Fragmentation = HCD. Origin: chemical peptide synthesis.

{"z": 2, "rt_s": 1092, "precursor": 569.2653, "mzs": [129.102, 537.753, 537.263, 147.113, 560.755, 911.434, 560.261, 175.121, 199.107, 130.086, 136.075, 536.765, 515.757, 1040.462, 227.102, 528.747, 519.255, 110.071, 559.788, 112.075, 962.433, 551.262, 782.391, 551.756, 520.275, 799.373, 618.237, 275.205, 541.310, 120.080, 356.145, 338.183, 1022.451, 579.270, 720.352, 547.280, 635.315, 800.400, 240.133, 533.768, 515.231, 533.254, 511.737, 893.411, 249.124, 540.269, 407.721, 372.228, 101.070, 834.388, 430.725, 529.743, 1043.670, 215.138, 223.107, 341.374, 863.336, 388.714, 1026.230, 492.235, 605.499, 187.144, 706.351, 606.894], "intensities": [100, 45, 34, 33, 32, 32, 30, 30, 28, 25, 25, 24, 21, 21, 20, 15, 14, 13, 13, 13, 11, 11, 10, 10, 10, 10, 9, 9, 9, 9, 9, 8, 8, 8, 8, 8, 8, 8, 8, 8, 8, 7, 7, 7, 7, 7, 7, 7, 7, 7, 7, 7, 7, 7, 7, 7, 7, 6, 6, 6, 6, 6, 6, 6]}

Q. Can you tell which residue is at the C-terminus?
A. Lysine [K].

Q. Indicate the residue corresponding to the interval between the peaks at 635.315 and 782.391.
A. gap=147.076; residue=phenylalanine (F); residue mass=147.068

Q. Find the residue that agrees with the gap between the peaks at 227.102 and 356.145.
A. Spacing 129.043 -> glutamate (E), residue mass 129.043.

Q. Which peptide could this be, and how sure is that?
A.
- PEEFDNMKK (confidence 0.99)

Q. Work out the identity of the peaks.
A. imm. F = 120.080, y1-H2O+ = 129.102, y1-NH3+ = 130.086, y1+ = 147.113, a2+ = 199.107, b2+ = 227.102, y2+ = 275.205, b3+ = 356.145, y8-H2O++ = 511.737, p-H2O++ = 560.261, p-NH3++ = 560.755, b5+ = 618.237, y5+ = 635.315, y6+ = 782.391, b7+ = 863.336, y7-H2O+ = 893.411, y7+ = 911.434, y8-H2O+ = 1022.451, y8+ = 1040.462

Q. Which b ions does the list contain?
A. b2, b3, b5 and b7.

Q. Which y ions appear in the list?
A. y1, y2, y5, y6, y7 and y8.

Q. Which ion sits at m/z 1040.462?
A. m/z 1040.462: y8+, the last 8 residues (EEFDNMKK), charge 1+.